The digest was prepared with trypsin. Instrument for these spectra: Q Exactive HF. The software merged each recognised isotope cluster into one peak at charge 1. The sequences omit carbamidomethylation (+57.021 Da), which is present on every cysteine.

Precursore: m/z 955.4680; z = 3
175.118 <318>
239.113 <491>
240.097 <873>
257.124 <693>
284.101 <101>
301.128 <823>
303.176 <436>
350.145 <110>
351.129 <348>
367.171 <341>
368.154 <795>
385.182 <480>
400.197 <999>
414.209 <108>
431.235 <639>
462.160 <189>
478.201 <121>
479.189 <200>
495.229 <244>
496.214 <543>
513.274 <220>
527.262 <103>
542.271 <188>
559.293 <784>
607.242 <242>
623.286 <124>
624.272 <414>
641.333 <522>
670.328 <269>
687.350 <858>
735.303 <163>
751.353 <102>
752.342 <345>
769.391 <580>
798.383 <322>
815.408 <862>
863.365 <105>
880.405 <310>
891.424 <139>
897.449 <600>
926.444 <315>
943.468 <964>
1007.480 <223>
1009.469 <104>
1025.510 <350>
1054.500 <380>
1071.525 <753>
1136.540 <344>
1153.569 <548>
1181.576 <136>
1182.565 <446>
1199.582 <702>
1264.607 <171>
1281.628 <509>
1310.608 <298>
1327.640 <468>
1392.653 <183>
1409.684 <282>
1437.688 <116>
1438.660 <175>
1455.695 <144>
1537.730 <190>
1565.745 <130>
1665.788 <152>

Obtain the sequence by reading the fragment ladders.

Precursor record: m/z 955.4680 | charge 3+ | neutral mass 2863.382 Da.

We read the y series from the C-terminus, starting from water plus a proton (19.018):
y1 175.118: +156.100 = R
y2 303.176: +128.058 = Q
y3 431.235: +128.059 = Q
y4 559.293: +128.058 = Q
y5 687.350: +128.057 = Q
y6 815.408: +128.058 = Q
y7 943.468: +128.060 = Q
y8 1071.525: +128.057 = Q
y9 1199.582: +128.057 = Q
y10 1327.640: +128.058 = Q
y11 1455.695: +128.055 = Q
Subtracting the last y ion from MH+: 1408.69 = an open gap

Start at 1.007 (a proton) and follow the b series from the N-terminus:
b2 301.128: +300.121 = a gap consistent with H + Y, or N + W
b3 400.197: +99.069 = V
b4 513.274: +113.077 = L/I
b5 641.333: +128.059 = Q
b6 769.391: +128.058 = Q
b7 897.449: +128.058 = Q
b8 1025.510: +128.061 = Q
b9 1153.569: +128.059 = Q
b10 1281.628: +128.059 = Q
b11 1409.684: +128.056 = Q
b12 1537.730: +128.046 = Q
b13 1665.788: +128.058 = Q

Partial sequence: [300.121]VLQQQQQQQQQQQQQQQQQR. Mass does not tell L from I, so L stands for either.

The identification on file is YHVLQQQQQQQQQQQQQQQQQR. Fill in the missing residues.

YH weighs 300.122, for the gap of 300.121.
The whole peptide comes to 2863.382 Da, against 2863.382 measured.

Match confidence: 99%
Peak labels: 175.12 -> y1 +R; 303.18 -> y2 +Q; 431.24 -> y3 +Q; 559.29 -> y4 +Q; 687.35 -> y5 +Q; 815.41 -> y6 +Q; 943.47 -> y7 +Q; 1071.53 -> y8 +Q; 1199.58 -> y9 +Q; 1327.64 -> y10 +Q; 1455.70 -> y11 +Q; 301.13 -> b2 +YH; 400.20 -> b3 +V; 513.27 -> b4 +L; 641.33 -> b5 +Q; 769.39 -> b6 +Q; 897.45 -> b7 +Q; 1025.51 -> b8 +Q; 1153.57 -> b9 +Q; 1281.63 -> b10 +Q; 1409.68 -> b11 +Q; 1537.73 -> b12 +Q; 1665.79 -> b13 +Q; 414.21 -> y3-NH3; 542.27 -> y4-NH3; 670.33 -> y5-NH3; 798.38 -> y6-NH3; 926.44 -> y7-NH3; 1054.50 -> y8-NH3; 1182.57 -> y9-NH3; 1310.61 -> y10-NH3; 1438.66 -> y11-NH3; 1136.54 -> b9-NH3; 1264.61 -> b10-NH3; 1392.65 -> b11-NH3; 257.12 -> internal QQ; 385.18 -> internal QQQ